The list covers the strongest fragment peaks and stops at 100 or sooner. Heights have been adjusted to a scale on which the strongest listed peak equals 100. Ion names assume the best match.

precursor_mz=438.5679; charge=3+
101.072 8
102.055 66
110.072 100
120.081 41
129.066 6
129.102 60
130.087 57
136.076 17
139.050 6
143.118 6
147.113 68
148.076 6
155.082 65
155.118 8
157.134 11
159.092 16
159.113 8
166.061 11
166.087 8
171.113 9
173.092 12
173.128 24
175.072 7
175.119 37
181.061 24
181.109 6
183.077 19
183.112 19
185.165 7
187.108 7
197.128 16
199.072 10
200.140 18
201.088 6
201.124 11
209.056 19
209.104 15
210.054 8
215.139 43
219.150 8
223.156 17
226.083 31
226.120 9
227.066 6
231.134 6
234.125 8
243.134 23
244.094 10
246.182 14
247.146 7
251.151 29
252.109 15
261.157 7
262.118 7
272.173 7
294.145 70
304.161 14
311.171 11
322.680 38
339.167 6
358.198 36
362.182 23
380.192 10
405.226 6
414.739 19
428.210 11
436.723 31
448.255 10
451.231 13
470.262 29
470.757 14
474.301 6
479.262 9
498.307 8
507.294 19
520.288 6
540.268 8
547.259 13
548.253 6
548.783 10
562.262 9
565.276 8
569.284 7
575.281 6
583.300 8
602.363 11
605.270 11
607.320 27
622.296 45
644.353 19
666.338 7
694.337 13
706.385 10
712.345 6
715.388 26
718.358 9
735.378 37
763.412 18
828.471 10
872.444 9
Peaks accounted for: 147.113 y1 +K, 246.182 y2 +V, 197.128 y3²⁺ +F, 507.294 y4 +N, 644.353 y5 +H, 322.680 y5²⁺, 715.388 y6 +A, 358.198 y6²⁺, 828.471 y7 +L, 414.739 y7²⁺, 479.262 y8²⁺ +E, 244.094 b2 +EN, 129.102 y1-H2O, 130.087 y1-NH3, 226.083 b2-H2O, 227.066 b2-NH3, 339.167 b3-H2O, 102.055 a1, 470.262 internal NIEL, 110.072 H immonium, 120.081 F immonium
What it could be:
- ENIELAHNFVK	0.99
Mods: none
Calculated mass: 1312.6776 Da
Share of listed intensity explained: 38%
Cleavages seen: 9 of 10
Protein: N-terminal acetyltransferase B complex subunit NAA25 homolog (cra-1, Q21986)
Residues whose order the peaks leave open: E1-N2
Likely also present: EAEIHLGNFER/3 at m/z 438.89, with 175.119 y1, 201.088 b2, 304.161 y2, 451.231 y3, 565.276 y4, 622.296 y5, 735.378 y6, 872.444 y7

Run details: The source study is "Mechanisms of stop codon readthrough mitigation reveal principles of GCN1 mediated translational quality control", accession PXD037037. Organisms in this study: Caenorhabditis elegans and Homo sapiens. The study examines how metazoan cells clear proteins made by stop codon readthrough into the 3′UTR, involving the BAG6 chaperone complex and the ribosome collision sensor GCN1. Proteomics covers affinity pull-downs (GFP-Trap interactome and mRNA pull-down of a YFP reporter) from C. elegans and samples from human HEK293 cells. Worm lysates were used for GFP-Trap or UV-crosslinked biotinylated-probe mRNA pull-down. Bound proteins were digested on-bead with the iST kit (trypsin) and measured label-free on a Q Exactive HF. Digestion was done with trypsin. How were the spectra acquired? On Q Exactive HF, using HCD.